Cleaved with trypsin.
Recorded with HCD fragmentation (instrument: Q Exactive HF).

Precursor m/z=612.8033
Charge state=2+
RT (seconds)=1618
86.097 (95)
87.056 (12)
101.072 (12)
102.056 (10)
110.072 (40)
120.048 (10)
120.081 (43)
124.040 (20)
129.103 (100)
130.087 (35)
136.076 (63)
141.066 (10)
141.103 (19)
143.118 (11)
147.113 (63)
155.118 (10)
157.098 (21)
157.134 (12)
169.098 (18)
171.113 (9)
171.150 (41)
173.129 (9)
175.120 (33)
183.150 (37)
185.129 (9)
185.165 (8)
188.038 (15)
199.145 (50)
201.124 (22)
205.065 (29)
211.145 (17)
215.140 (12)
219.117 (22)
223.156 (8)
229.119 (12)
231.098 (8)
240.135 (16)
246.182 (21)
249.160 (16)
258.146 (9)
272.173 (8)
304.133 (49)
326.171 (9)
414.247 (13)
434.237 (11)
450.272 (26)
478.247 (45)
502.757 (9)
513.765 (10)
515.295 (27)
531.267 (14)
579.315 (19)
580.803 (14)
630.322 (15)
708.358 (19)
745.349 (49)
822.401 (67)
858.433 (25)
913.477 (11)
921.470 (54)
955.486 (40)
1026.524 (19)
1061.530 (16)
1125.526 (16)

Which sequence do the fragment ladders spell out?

A precursor at m/z 612.8033 with charge 2+ means a neutral mass of 1223.592 Da.

For the y series, read from the C-terminus and start from water plus a proton (19.018):
y1 147.113: +128.095 = K
y2 246.182: +99.069 = V
y4 450.272: +204.090 = a gap that could be F + G
y5 579.315: +129.043 = E
y6 708.358: +129.043 = E
y7 822.401: +114.043 = N
y8 921.470: +99.069 = V
y10 1125.526: +204.056 = a gap that could be C + T, or G + M(+15.99)
Gap between the last y ion and the whole peptide (MH+): 99.07 = V

b ions read from the N-terminal end; the starting point is a proton (1.007):
b ion 157.098: +156.091 = a gap that could be R, or G + V
b ion 304.133: +147.035 = M(+15.99)

Given the precursor mass, the b ion at 157.098 and the y ion at 1125.526 break bonds that are 57.02 apart: G

Putting the steps together: VGM(ox)VNEE<204.090>VK. This is not a full sequence.

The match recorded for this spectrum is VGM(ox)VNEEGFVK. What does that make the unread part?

- GF: calculated 204.090, observed 204.090
Its calculated mass is 1223.586 Da, and the precursor gives 1223.592.

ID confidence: very high
Ion assignments:
87.056 → immonium N
102.056 → immonium E
120.081 → immonium F
129.103 → a2
130.087 → y1-17
147.113 → y1
157.098 → b2
240.135 → b3-64
246.182 → y2
304.133 → b3
450.272 → y4
579.315 → y5
580.803 → precursor-64^2
708.358 → y6
822.401 → y7
921.470 → y8
1061.530 → y10-64
1125.526 → y10